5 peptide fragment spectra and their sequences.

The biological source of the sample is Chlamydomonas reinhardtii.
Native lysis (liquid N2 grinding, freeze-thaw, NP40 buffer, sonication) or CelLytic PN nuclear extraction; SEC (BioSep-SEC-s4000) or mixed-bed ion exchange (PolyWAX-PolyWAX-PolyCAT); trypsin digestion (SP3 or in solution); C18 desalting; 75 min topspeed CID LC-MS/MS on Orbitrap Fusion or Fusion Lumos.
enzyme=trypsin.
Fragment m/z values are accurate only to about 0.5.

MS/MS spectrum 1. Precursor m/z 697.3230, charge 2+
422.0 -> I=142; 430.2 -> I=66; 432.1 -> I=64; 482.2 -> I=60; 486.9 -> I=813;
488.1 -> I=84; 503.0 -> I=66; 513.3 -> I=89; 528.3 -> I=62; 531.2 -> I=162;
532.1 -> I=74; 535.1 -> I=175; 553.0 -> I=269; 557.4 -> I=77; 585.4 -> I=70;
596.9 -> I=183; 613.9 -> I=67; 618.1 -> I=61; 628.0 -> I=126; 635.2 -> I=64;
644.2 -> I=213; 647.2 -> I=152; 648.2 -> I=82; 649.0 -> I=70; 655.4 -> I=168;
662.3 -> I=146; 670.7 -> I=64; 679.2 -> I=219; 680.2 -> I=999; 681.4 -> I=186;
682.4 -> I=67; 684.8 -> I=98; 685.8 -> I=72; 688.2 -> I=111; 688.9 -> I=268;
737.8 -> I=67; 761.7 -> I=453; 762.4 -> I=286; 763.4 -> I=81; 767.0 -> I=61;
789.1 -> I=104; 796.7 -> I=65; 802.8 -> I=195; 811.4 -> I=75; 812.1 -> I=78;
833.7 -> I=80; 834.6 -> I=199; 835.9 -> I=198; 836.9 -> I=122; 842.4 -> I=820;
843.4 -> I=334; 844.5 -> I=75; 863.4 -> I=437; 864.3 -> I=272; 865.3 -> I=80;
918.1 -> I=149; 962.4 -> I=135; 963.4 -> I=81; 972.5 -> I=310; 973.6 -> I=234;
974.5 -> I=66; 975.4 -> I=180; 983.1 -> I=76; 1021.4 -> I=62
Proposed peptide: ASSDAVTDGC[+57.0215]AALR [0.90]
Calculated mass: 1392.6303 Da | Matched intensity: 19% | Measured neutral mass: 1392.631 Da
Matched peaks:
422.0 -> I=142 "?"; 430.2 -> I=66 "y4+"; 432.1 -> I=64 "b5+"; 482.2 -> I=60 "?"; 486.9 -> I=813 "?";
488.1 -> I=84 "?"; 503.0 -> I=66 "?"; 513.3 -> I=89 "b6-H2O+"; 528.3 -> I=62 "?"; 531.2 -> I=162 "b6+";
532.1 -> I=74 "b6+ 13C"; 535.1 -> I=175 "?"; 553.0 -> I=269 "?"; 557.4 -> I=77 "?"; 585.4 -> I=70 "?";
596.9 -> I=183 "?"; 613.9 -> I=67 "?"; 618.1 -> I=61 "?"; 628.0 -> I=126 "?"; 635.2 -> I=64 "?";
644.2 -> I=213 "?"; 647.2 -> I=152 "y6+"; 648.2 -> I=82 "y6+ 13C"; 649.0 -> I=70 "?"; 655.4 -> I=168 "?";
662.3 -> I=146 "?"; 670.7 -> I=64 "?"; 679.2 -> I=219 "?"; 680.2 -> I=999 "?"; 681.4 -> I=186 "?";
682.4 -> I=67 "?"; 684.8 -> I=98 "?"; 685.8 -> I=72 "?"; 688.2 -> I=111 "p-H2O++"; 688.9 -> I=268 "?";
737.8 -> I=67 "?"; 761.7 -> I=453 "?"; 762.4 -> I=286 "y7+"; 763.4 -> I=81 "y7+ 13C"; 767.0 -> I=61 "?";
789.1 -> I=104 "?"; 796.7 -> I=65 "?"; 802.8 -> I=195 "?"; 811.4 -> I=75 "?"; 812.1 -> I=78 "?";
833.7 -> I=80 "?"; 834.6 -> I=199 "?"; 835.9 -> I=198 "?"; 836.9 -> I=122 "?"; 842.4 -> I=820 "?";
843.4 -> I=334 "?"; 844.5 -> I=75 "?"; 863.4 -> I=437 "y8+"; 864.3 -> I=272 "y8+ 13C"; 865.3 -> I=80 "?";
918.1 -> I=149 "?"; 962.4 -> I=135 "y9+"; 963.4 -> I=81 "y9+ 13C"; 972.5 -> I=310 "?"; 973.6 -> I=234 "?";
974.5 -> I=66 "?"; 975.4 -> I=180 "?"; 983.1 -> I=76 "?"; 1021.4 -> I=62 "?"

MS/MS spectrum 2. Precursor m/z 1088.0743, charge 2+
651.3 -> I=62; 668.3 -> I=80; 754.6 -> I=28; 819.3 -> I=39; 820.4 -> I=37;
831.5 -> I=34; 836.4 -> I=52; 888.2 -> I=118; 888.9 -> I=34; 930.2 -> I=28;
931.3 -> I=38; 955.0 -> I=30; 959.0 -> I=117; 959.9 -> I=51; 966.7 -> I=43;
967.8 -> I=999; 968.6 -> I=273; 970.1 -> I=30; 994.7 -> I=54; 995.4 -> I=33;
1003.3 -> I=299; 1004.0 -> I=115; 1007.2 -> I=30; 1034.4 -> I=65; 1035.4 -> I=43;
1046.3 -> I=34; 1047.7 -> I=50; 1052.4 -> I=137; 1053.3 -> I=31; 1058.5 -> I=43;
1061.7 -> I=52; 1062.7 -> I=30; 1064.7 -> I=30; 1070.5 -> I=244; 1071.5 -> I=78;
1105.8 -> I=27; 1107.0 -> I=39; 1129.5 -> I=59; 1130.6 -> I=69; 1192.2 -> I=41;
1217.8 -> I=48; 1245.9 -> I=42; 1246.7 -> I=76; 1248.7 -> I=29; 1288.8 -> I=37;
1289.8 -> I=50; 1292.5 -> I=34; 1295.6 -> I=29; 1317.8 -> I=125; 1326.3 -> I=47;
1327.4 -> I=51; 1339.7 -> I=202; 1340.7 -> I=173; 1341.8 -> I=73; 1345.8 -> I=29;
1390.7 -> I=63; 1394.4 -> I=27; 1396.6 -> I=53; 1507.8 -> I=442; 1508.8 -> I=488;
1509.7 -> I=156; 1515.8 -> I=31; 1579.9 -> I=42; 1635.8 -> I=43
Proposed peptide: AVAPSNGAPAPLAQVEEVDIAR [0.90]
Calculated mass: 2174.1331 Da | Matched intensity: 52% | Measured neutral mass: 2174.134 Da
Matched peaks:
651.3 -> I=62 "b8-NH3+"; 668.3 -> I=80 "b8+"; 754.6 -> I=28 "?"; 819.3 -> I=39 "b10-NH3+"; 820.4 -> I=37 "?";
831.5 -> I=34 "y7+"; 836.4 -> I=52 "b10+"; 888.2 -> I=118 "?"; 888.9 -> I=34 "?"; 930.2 -> I=28 "?";
931.3 -> I=38 "?"; 955.0 -> I=30 "?"; 959.0 -> I=117 "?"; 959.9 -> I=51 "?"; 966.7 -> I=43 "?";
967.8 -> I=999 "y19++"; 968.6 -> I=273 "?"; 970.1 -> I=30 "?"; 994.7 -> I=54 "?"; 995.4 -> I=33 "?";
1003.3 -> I=299 "y20++"; 1004.0 -> I=115 "?"; 1007.2 -> I=30 "?"; 1034.4 -> I=65 "?"; 1035.4 -> I=43 "?";
1046.3 -> I=34 "?"; 1047.7 -> I=50 "?"; 1052.4 -> I=137 "y21++"; 1053.3 -> I=31 "?"; 1058.5 -> I=43 "y9+";
1061.7 -> I=52 "?"; 1062.7 -> I=30 "?"; 1064.7 -> I=30 "?"; 1070.5 -> I=244 "?"; 1071.5 -> I=78 "?";
1105.8 -> I=27 "?"; 1107.0 -> I=39 "?"; 1129.5 -> I=59 "y10+"; 1130.6 -> I=69 "?"; 1192.2 -> I=41 "?";
1217.8 -> I=48 "?"; 1245.9 -> I=42 "?"; 1246.7 -> I=76 "?"; 1248.7 -> I=29 "?"; 1288.8 -> I=37 "?";
1289.8 -> I=50 "?"; 1292.5 -> I=34 "?"; 1295.6 -> I=29 "?"; 1317.8 -> I=125 "?"; 1326.3 -> I=47 "?";
1327.4 -> I=51 "?"; 1339.7 -> I=202 "y12+"; 1340.7 -> I=173 "y12+ 13C"; 1341.8 -> I=73 "?"; 1345.8 -> I=29 "?";
1390.7 -> I=63 "?"; 1394.4 -> I=27 "?"; 1396.6 -> I=53 "?"; 1507.8 -> I=442 "y14+"; 1508.8 -> I=488 "y14+ 13C";
1509.7 -> I=156 "?"; 1515.8 -> I=31 "?"; 1579.9 -> I=42 "?"; 1635.8 -> I=43 "y16+"

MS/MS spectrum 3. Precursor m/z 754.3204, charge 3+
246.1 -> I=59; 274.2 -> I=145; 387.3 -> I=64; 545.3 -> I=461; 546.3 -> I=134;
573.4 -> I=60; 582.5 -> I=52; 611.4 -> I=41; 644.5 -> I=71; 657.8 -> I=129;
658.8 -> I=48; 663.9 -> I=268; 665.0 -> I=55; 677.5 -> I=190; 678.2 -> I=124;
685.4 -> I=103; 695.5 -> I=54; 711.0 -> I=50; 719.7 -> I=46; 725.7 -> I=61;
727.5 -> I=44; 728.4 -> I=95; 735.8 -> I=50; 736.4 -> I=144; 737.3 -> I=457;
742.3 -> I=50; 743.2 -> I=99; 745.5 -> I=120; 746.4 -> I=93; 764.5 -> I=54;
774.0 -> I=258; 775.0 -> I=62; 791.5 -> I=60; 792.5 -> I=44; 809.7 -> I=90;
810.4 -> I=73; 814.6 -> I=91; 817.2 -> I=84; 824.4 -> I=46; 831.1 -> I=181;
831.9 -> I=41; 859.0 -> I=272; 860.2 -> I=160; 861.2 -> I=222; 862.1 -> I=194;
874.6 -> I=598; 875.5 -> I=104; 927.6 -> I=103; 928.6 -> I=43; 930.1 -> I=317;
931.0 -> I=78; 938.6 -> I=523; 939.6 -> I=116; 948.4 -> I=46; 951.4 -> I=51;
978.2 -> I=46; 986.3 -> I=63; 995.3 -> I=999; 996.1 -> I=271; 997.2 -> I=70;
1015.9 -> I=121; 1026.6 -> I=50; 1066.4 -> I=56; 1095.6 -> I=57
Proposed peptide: C[+57.0215]VQNADMEFSQC[+57.0215]FVPDSAR [0.90]
Calculated mass: 2259.9347 Da | Matched intensity: 17% | Measured neutral mass: 2259.939 Da
Matched peaks:
246.1 -> I=59 "y2+"; 274.2 -> I=145 "?"; 387.3 -> I=64 "?"; 545.3 -> I=461 "y5+"; 546.3 -> I=134 "y5+ 13C";
573.4 -> I=60 "b5+"; 582.5 -> I=52 "?"; 611.4 -> I=41 "?"; 644.5 -> I=71 "y6+"; 657.8 -> I=129 "y11++";
658.8 -> I=48 "?"; 663.9 -> I=268 "?"; 665.0 -> I=55 "?"; 677.5 -> I=190 "?"; 678.2 -> I=124 "?";
685.4 -> I=103 "?"; 695.5 -> I=54 "?"; 711.0 -> I=50 "?"; 719.7 -> I=46 "?"; 725.7 -> I=61 "?";
727.5 -> I=44 "?"; 728.4 -> I=95 "?"; 735.8 -> I=50 "b12++"; 736.4 -> I=144 "?"; 737.3 -> I=457 "?";
742.3 -> I=50 "?"; 743.2 -> I=99 "?"; 745.5 -> I=120 "?"; 746.4 -> I=93 "?"; 764.5 -> I=54 "?";
774.0 -> I=258 "?"; 775.0 -> I=62 "?"; 791.5 -> I=60 "y7+"; 792.5 -> I=44 "?"; 809.7 -> I=90 "b13++";
810.4 -> I=73 "?"; 814.6 -> I=91 "?"; 817.2 -> I=84 "?"; 824.4 -> I=46 "?"; 831.1 -> I=181 "?";
831.9 -> I=41 "?"; 859.0 -> I=272 "b14++"; 860.2 -> I=160 "?"; 861.2 -> I=222 "?"; 862.1 -> I=194 "?";
874.6 -> I=598 "?"; 875.5 -> I=104 "?"; 927.6 -> I=103 "?"; 928.6 -> I=43 "?"; 930.1 -> I=317 "?";
931.0 -> I=78 "?"; 938.6 -> I=523 "?"; 939.6 -> I=116 "?"; 948.4 -> I=46 "b8+"; 951.4 -> I=51 "y8+";
978.2 -> I=46 "?"; 986.3 -> I=63 "?"; 995.3 -> I=999 "?"; 996.1 -> I=271 "?"; 997.2 -> I=70 "?";
1015.9 -> I=121 "?"; 1026.6 -> I=50 "?"; 1066.4 -> I=56 "?"; 1095.6 -> I=57 "b9+"

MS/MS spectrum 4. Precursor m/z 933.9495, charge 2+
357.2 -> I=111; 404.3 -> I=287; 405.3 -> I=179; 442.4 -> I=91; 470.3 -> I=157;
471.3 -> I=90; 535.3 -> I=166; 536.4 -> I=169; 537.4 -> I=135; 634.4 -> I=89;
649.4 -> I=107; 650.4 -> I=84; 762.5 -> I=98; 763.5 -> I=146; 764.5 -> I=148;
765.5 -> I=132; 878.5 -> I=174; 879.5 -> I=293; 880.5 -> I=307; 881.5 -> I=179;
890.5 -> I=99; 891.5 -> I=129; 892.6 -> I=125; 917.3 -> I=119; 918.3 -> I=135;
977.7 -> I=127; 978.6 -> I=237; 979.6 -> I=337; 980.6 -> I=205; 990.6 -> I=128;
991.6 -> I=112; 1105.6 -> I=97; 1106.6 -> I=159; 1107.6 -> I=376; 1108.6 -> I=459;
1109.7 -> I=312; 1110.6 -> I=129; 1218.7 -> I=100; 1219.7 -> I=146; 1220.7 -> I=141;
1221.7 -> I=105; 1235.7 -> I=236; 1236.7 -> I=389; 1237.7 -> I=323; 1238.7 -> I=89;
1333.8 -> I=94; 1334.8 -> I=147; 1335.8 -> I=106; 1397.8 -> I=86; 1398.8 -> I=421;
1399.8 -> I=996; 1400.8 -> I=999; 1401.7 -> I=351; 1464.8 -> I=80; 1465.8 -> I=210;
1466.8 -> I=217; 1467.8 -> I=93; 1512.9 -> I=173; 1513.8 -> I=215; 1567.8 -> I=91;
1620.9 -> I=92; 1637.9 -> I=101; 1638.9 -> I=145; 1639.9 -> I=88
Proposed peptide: ADGLIYQEVDDLMTAGR [0.90]
Calculated mass: 1865.8829 Da | Matched intensity: 15% | Measured neutral mass: 1865.884 Da
Matched peaks:
357.2 -> I=111 "b4+"; 404.3 -> I=287 "y4+"; 405.3 -> I=179 "?"; 442.4 -> I=91 "a5+"; 470.3 -> I=157 "b5+";
471.3 -> I=90 "?"; 535.3 -> I=166 "y5+"; 536.4 -> I=169 "?"; 537.4 -> I=135 "?"; 634.4 -> I=89 "?";
649.4 -> I=107 "?"; 650.4 -> I=84 "?"; 762.5 -> I=98 "?"; 763.5 -> I=146 "y7+"; 764.5 -> I=148 "?";
765.5 -> I=132 "?"; 878.5 -> I=174 "y8+"; 879.5 -> I=293 "?"; 880.5 -> I=307 "?"; 881.5 -> I=179 "?";
890.5 -> I=99 "b8+"; 891.5 -> I=129 "?"; 892.6 -> I=125 "?"; 917.3 -> I=119 "?"; 918.3 -> I=135 "?";
977.7 -> I=127 "y9+"; 978.6 -> I=237 "?"; 979.6 -> I=337 "?"; 980.6 -> I=205 "?"; 990.6 -> I=128 "?";
991.6 -> I=112 "?"; 1105.6 -> I=97 "?"; 1106.6 -> I=159 "y10+"; 1107.6 -> I=376 "?"; 1108.6 -> I=459 "?";
1109.7 -> I=312 "?"; 1110.6 -> I=129 "?"; 1218.7 -> I=100 "?"; 1219.7 -> I=146 "b11+"; 1220.7 -> I=141 "b11+ 13C";
1221.7 -> I=105 "?"; 1235.7 -> I=236 "?"; 1236.7 -> I=389 "?"; 1237.7 -> I=323 "?"; 1238.7 -> I=89 "?";
1333.8 -> I=94 "?"; 1334.8 -> I=147 "?"; 1335.8 -> I=106 "?"; 1397.8 -> I=86 "y12+"; 1398.8 -> I=421 "?";
1399.8 -> I=996 "?"; 1400.8 -> I=999 "?"; 1401.7 -> I=351 "?"; 1464.8 -> I=80 "?"; 1465.8 -> I=210 "?";
1466.8 -> I=217 "?"; 1467.8 -> I=93 "?"; 1512.9 -> I=173 "?"; 1513.8 -> I=215 "?"; 1567.8 -> I=91 "?";
1620.9 -> I=92 "?"; 1637.9 -> I=101 "?"; 1638.9 -> I=145 "?"; 1639.9 -> I=88 "?"

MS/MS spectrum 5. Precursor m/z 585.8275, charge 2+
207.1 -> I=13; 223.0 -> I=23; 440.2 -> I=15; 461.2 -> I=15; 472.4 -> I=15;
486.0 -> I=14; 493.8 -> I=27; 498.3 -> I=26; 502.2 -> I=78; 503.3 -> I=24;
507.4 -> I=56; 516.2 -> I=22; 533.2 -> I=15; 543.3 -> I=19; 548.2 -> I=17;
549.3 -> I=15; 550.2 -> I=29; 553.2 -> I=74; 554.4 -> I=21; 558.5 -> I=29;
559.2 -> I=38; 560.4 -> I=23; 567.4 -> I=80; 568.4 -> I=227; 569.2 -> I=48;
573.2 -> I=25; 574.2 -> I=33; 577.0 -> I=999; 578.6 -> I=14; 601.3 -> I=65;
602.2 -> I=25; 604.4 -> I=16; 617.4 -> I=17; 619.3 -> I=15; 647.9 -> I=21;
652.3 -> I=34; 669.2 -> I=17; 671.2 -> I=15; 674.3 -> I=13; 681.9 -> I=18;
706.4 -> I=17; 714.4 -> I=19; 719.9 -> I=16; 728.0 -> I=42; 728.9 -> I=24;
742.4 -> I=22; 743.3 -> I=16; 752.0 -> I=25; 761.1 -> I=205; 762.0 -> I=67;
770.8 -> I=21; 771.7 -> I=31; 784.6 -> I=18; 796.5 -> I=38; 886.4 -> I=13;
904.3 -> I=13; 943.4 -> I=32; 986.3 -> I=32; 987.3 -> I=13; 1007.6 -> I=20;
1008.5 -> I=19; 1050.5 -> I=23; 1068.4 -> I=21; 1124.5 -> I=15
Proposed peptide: QVDNLVNQLK [0.90]
Calculated mass: 1169.6404 Da | Matched intensity: 44% | Measured neutral mass: 1169.640 Da
Matched peaks:
207.1 -> I=13 "?"; 223.0 -> I=23 "?"; 440.2 -> I=15 "?"; 461.2 -> I=15 "?"; 472.4 -> I=15 "?";
486.0 -> I=14 "?"; 493.8 -> I=27 "?"; 498.3 -> I=26 "?"; 502.2 -> I=78 "y4+"; 503.3 -> I=24 "y4+ 13C";
507.4 -> I=56 "?"; 516.2 -> I=22 "?"; 533.2 -> I=15 "?"; 543.3 -> I=19 "?"; 548.2 -> I=17 "?";
549.3 -> I=15 "?"; 550.2 -> I=29 "?"; 553.2 -> I=74 "b5-NH3+"; 554.4 -> I=21 "b5-NH3+ 13C"; 558.5 -> I=29 "?";
559.2 -> I=38 "?"; 560.4 -> I=23 "?"; 567.4 -> I=80 "?"; 568.4 -> I=227 "?"; 569.2 -> I=48 "?";
573.2 -> I=25 "?"; 574.2 -> I=33 "?"; 577.0 -> I=999 "p-H2O++"; 578.6 -> I=14 "?"; 601.3 -> I=65 "y5+";
602.2 -> I=25 "y5+ 13C"; 604.4 -> I=16 "?"; 617.4 -> I=17 "?"; 619.3 -> I=15 "?"; 647.9 -> I=21 "?";
652.3 -> I=34 "b6-NH3+"; 669.2 -> I=17 "?"; 671.2 -> I=15 "?"; 674.3 -> I=13 "?"; 681.9 -> I=18 "?";
706.4 -> I=17 "?"; 714.4 -> I=19 "?"; 719.9 -> I=16 "?"; 728.0 -> I=42 "?"; 728.9 -> I=24 "?";
742.4 -> I=22 "?"; 743.3 -> I=16 "?"; 752.0 -> I=25 "?"; 761.1 -> I=205 "?"; 762.0 -> I=67 "?";
770.8 -> I=21 "?"; 771.7 -> I=31 "?"; 784.6 -> I=18 "?"; 796.5 -> I=38 "?"; 886.4 -> I=13 "?";
904.3 -> I=13 "?"; 943.4 -> I=32 "y8+"; 986.3 -> I=32 "?"; 987.3 -> I=13 "?"; 1007.6 -> I=20 "?";
1008.5 -> I=19 "?"; 1050.5 -> I=23 "?"; 1068.4 -> I=21 "?"; 1124.5 -> I=15 "?"